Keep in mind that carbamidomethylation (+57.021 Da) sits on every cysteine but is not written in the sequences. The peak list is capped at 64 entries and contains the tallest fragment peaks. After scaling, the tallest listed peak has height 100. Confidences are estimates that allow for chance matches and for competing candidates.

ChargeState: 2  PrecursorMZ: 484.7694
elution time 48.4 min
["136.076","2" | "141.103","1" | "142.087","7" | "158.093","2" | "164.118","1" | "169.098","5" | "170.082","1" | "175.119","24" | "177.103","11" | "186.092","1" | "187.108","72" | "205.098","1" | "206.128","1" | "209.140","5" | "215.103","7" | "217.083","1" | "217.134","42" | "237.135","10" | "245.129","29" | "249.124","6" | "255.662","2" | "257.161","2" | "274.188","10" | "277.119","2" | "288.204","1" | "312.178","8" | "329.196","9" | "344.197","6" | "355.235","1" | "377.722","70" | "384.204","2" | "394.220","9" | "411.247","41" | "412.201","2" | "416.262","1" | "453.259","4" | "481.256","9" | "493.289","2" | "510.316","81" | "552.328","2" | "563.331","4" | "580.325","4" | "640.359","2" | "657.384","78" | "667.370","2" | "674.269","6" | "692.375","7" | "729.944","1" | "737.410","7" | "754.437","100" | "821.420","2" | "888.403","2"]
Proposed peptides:
- DVPFVHVR	0.99
Modifications: none; Molecular formula: C45H69N13O11; Calculated monoisotopic mass: 967.5240 Da; Bonds covered: 6 of 7; Protein's organism: Mus musculus; Neutral mass: 967.524 Da; Order not fixed by the main ion series: D1-V2
Annotation:
ion	m/z
y(1)-NH3	158.093
y(1)	175.119
a(2)	187.108
VH-CO internal	209.140
b(2)	215.103
PF-CO internal	217.134
VH internal	237.135
PF internal	245.129
y(4) 2+	255.662
y(2)-NH3	257.161
y(2)	274.188
y(5) 2+	329.196
VPF internal	344.197
y(6) 2+	377.722
FVH internal	384.204
y(3)-NH3	394.220
y(3)	411.247
PFVH internal	481.256
y(4)-NH3	493.289
y(4)	510.316
PFVHV internal	580.325
y(5)-NH3	640.359
y(5)	657.384
y(6)-NH3	737.410
y(6)	754.437
Probable second peptide in the scan: FEEFLQR [z=2] - b(2) 277.119, y(3) 416.262, y(4) 563.331, y(5) 692.375, y(6) 821.420

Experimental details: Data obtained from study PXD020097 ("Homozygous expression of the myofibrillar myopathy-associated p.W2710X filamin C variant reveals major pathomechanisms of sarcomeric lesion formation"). Sample origin: Mus musculus. Recorded for this sample: material: soleus muscle fiber sarcoplasm, laser-microdissected; extract: tryptic digest. The proteins had been digested by trypsin. Spectra from Q Exactive.